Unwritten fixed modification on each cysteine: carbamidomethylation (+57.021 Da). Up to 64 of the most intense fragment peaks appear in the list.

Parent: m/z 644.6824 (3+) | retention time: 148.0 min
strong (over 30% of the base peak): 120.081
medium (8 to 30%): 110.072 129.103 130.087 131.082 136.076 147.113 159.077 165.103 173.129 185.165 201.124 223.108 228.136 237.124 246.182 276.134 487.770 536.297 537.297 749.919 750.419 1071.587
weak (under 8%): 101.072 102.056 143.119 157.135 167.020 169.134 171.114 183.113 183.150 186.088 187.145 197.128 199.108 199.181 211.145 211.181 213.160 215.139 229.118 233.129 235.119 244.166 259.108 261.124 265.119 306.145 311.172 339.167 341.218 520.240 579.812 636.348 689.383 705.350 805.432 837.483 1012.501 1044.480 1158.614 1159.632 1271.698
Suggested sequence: SAFQGAVISPHYDSLLVK (99%)
Modified residues: none; Error: +5.2 ppm; Source protein: Pyruvate carboxylase, mitochondrial (PC, P11498); Protein's organism: Homo sapiens; Residues the ladder does not order: S1-A2, G5-V7, H11-L16
What each peak is: immonium Q (101.072), immonium H (110.072), immonium F (120.081), y1-H2O (129.103), y1-NH3 (130.087), a2 (131.082), immonium Y (136.076), internal-AV-CO (143.119), y1 (147.113), b2 (159.077), internal-AV (171.114), internal-IS-CO (173.129), internal-IS-H2O (183.113), internal-VI-CO (185.165), internal-QG (186.088), internal-IS (201.124), internal-VI (213.160), internal-GAV (228.136), internal-PH (235.119), y2 (246.182), internal-FQ (276.134), b3 (306.145), internal-GAVI (341.218), y8++ (487.770), y9++ (536.297), y10++ (579.812), y14++ (749.919), y14++ isotope (750.419), y15-NH3++ (805.432), y9 (1071.587), y10 (1158.614), y11 (1271.698)

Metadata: The sample was taken from Homo sapiens. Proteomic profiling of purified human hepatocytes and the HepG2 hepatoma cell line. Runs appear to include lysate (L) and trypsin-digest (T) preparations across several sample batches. Sample conditions: method: Q Exactive, LC-MS/MS. These are HCD spectra.